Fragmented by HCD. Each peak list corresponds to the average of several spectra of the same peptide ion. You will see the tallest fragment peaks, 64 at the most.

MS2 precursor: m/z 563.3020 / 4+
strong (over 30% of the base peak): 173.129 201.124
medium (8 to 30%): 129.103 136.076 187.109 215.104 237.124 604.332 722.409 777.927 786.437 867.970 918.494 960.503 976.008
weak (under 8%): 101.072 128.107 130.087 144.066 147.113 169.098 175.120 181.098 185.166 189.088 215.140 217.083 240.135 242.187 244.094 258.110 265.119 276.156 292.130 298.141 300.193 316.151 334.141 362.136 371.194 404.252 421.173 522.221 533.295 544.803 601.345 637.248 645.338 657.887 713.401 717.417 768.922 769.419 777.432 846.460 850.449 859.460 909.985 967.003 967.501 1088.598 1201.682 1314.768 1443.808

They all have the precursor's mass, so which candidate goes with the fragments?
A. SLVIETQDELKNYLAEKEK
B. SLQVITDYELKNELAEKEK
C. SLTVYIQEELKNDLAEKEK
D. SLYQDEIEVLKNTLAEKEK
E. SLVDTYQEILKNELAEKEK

E, namely SLVDTYQEILKNELAEKEK. Matches among the b and y ions: 10 for A, 14 for B, 8 for C, 8 for D and 23 for E.

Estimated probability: 0.99
Identified fragments: 173.129 -> a2, 201.124 -> b2, 136.076 -> Imm-Y, 129.103 -> y1-18, 976.008 -> y16^2+, 777.927 -> y13-17^2+, 604.332 -> y5, 215.104 -> internal-VD, 867.970 -> y14^2+, 918.494 -> y15^2+, 960.503 -> y8, 722.409 -> y12^2+, 786.437 -> y13^2+, 237.124 -> internal-TY-28, 187.109 -> internal-VD-28, 717.417 -> y6, 1088.598 -> y9, 189.088 -> internal-DT-28, 1201.682 -> y10, 404.252 -> y3, 967.501 -> y16-17^2+, 292.130 -> internal-YQ, 601.345 -> y10^2+, 544.803 -> y9^2+, 217.083 -> internal-DT, 777.432 -> y13-18^2+, 657.887 -> y11^2+, 533.295 -> y4, 276.156 -> y2, 258.110 -> internal-QE, 713.401 -> y12-18^2+, 967.003 -> y16-18^2+, 147.113 -> y1, 316.151 -> internal-VDT, 846.460 -> y7, 101.072 -> Imm-Q, 421.173 -> internal-YQE, 1314.768 -> y11, 371.194 -> internal-QEI, 298.141 -> internal-VDT-18, 242.187 -> internal-LK, 130.087 -> y1-17, 909.985 -> y15-17^2+, 265.119 -> internal-TY, 300.193 -> b3, 522.221 -> internal-TYQE, 1443.808 -> y12, 859.460 -> b15^2+, 244.094 -> internal-NE, 850.449 -> b15-18^2+